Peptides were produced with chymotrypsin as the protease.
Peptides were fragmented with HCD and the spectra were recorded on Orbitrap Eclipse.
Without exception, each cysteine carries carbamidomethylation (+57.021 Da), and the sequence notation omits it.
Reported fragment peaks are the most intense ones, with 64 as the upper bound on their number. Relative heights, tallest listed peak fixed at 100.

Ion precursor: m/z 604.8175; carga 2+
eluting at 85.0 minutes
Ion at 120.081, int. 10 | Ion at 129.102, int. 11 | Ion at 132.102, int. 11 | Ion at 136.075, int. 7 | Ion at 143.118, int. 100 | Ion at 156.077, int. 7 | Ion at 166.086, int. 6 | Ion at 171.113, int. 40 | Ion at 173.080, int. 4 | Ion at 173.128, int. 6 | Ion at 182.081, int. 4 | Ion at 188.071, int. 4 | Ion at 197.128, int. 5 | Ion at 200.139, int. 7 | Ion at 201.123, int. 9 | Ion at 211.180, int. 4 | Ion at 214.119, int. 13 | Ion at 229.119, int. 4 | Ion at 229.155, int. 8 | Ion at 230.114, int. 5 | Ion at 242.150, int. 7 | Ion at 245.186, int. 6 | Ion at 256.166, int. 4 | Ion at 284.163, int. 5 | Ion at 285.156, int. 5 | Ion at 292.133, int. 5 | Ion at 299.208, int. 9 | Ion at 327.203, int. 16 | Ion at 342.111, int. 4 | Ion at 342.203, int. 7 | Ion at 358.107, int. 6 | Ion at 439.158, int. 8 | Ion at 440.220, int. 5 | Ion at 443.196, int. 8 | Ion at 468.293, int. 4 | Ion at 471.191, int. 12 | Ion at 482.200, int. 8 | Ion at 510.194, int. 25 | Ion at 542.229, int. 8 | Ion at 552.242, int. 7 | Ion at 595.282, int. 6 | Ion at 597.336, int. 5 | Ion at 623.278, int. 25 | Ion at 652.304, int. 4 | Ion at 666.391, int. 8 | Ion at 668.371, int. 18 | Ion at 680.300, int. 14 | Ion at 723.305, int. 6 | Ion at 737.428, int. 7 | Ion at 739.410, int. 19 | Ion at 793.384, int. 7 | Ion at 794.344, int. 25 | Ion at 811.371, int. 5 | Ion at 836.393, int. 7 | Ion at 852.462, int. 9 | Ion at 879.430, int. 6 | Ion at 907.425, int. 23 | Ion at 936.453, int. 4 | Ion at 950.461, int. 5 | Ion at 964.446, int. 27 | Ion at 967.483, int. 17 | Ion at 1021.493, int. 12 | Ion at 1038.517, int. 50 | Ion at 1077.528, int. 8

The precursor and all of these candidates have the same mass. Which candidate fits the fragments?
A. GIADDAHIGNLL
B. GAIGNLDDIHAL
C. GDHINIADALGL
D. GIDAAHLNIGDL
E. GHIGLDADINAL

Answer: A (GIADDAHIGNLL). Counting the matched b and y ions gives 13 for A, 4 for B, 4 for C, 5 for D and 2 for E.

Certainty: 0.99
Peak assignments: 132.102 -> y1, 245.186 -> y2, 666.391 -> y6, 737.428 -> y7, 852.462 -> y8, 967.483 -> y9, 1038.517 -> y10, 171.113 -> b2, 242.150 -> b3, 680.300 -> b7, 793.384 -> b8, 964.446 -> b10, 1077.528 -> b11, 342.203 -> y3-NH3, 950.461 -> y9-NH3, 1021.493 -> y10-NH3, 143.118 -> a2, 652.304 -> a7, 936.453 -> a10, 285.156 -> IGN internal, 439.158 -> DDAH internal